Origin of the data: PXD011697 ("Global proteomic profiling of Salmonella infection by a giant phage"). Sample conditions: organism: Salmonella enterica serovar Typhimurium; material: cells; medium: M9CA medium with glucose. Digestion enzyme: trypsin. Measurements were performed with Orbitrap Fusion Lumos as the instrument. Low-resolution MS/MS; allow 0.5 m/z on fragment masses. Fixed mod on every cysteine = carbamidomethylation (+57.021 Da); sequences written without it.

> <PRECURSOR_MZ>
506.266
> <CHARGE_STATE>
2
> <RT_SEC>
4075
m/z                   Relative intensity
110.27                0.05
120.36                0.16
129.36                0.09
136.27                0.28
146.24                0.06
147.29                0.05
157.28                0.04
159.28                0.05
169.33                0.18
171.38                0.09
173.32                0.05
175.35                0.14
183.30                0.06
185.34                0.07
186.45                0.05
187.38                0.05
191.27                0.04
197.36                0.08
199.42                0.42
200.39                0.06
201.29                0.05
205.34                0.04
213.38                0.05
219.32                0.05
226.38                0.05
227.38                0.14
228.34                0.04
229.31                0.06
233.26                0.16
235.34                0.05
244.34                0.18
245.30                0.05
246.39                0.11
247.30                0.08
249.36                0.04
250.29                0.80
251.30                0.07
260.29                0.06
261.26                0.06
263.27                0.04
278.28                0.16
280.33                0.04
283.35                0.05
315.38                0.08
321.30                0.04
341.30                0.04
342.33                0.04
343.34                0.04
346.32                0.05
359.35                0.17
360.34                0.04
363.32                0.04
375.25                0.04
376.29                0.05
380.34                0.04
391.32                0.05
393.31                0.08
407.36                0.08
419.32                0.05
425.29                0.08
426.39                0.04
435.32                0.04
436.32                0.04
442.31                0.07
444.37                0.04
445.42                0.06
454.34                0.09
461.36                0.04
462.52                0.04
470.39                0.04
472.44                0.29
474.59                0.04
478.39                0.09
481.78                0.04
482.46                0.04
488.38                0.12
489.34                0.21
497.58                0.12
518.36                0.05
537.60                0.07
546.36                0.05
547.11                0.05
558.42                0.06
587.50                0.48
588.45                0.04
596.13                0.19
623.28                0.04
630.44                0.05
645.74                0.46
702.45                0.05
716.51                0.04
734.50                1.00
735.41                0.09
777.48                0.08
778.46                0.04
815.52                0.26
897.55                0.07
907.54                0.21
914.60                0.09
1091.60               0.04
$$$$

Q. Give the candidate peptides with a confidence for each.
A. NYFDLIAR
Probability correct: 99%
Not ruled out: none close

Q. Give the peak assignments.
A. 734.50 is y6; 250.29 is a2; 587.50 is y5; 472.44 is y4; 136.27 is immonium Y; 359.35 is y3; 120.36 is immonium F; 278.28 is b2; 175.35 is y1; 497.58 is p-H2O(2+); 246.39 is y2; 735.41 is y6 isotope; 425.29 is b3; 407.36 is b3-H2O; 897.55 is y7; 260.29 is b2-H2O; 229.31 is y2-NH3; 342.33 is y3-NH3; 360.34 is y3 isotope; 716.51 is y6-H2O; 588.45 is y5 isotope; 157.28 is y1-H2O

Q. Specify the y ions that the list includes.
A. y1, y2, y3, y4, y5, y6 and y7.

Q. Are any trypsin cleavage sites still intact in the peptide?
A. Zero missed sites.

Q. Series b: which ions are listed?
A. b2 and b3.

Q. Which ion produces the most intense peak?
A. m/z 734.50 represents y6, namely the last 6 residues (FDLIAR), charge 1+.